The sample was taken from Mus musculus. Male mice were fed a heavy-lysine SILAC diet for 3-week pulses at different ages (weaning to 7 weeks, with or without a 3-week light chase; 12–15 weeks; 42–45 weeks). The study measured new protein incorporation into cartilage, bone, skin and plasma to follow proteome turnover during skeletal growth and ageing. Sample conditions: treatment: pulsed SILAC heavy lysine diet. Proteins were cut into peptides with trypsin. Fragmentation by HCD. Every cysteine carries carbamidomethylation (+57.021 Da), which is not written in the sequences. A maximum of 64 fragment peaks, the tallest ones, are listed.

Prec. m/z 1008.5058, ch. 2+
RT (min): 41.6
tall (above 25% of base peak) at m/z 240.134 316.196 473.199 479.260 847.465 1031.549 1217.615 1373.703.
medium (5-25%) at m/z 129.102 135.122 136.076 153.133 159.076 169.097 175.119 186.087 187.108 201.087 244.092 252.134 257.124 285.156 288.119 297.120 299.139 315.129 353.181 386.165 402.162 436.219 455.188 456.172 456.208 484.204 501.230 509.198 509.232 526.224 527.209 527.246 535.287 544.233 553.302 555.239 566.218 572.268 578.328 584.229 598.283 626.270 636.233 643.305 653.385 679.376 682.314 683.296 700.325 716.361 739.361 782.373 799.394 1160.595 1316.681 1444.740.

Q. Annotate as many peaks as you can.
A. y1-H2O = 135.122 | Y immonium = 136.076 | y1 = 153.133 | internal SA = 159.076 | b2-H2O = 169.097 | internal NA = 186.087 | b2 = 187.108 | internal AE = 201.087 | b3-H2O = 240.134 | internal EN = 244.092 | internal NAA = 257.124 | internal AGVG = 285.156 | internal SAE = 288.119 | internal AEN-H2O = 297.120 | internal AEN = 315.129 | y2 = 316.196 | internal PSPA = 353.181 | internal AENA = 386.165 | internal SAEN = 402.162 | y3 = 479.260 | b5-NH3 = 484.204 | b5 = 501.230 | internal TVYY = 527.246 | internal PSPATV = 553.302 | b6-NH3 = 555.239 | b6 = 572.268 | y4 = 578.328 | b7 = 643.305 | y5 = 679.376 | b8-H2O = 682.314 | b8-NH3 = 683.296 | b8 = 700.325 | b9-NH3 = 782.373 | b9 = 799.394 | y7 = 847.465 | y9 = 1031.549 | y10 = 1160.595 | y11 = 1217.615 | y12 = 1316.681 | y13 = 1373.703 | y14 = 1444.740

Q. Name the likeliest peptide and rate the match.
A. VSAENAAGVGEPSPATVYYK[Label:13C(6)]
Probability correct: 99%

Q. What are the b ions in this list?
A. b2, b5, b6, b7, b8 and b9.

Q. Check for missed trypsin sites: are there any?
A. No.